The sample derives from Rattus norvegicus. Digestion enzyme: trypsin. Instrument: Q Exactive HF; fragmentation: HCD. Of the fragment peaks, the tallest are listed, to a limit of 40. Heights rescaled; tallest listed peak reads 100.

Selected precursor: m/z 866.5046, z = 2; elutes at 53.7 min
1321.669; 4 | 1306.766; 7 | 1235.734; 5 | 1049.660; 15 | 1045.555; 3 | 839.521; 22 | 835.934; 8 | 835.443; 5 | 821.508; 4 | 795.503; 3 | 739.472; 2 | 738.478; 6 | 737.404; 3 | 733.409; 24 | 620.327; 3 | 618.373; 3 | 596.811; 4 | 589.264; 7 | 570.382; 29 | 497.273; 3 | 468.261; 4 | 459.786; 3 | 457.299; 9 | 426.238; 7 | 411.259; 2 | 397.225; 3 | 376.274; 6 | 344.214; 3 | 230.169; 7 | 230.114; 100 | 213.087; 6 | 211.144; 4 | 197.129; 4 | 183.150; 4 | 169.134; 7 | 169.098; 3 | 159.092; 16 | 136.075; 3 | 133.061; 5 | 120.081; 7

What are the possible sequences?
* (tmt)-NILPATPIWAPVPN [firm, 99%]

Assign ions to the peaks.
y2: 230.11
b3: 570.38
b6: 839.52
imm W: 159.09
b8: 1049.66
b2: 457.30
whole tag: 230.17
y4: 426.24
b10: 1306.77
internal-PV-CO: 169.13
y2-NH3: 213.09
b5: 738.48
b9: 1235.73
y1: 133.06
internal-PV: 197.13
b6-H2O: 821.51
internal-LP-CO: 183.15
internal-LP: 211.14
internal-PIWA: 468.26
y5: 497.27
internal-PIW: 397.23
b1: 344.21
internal-PA: 169.10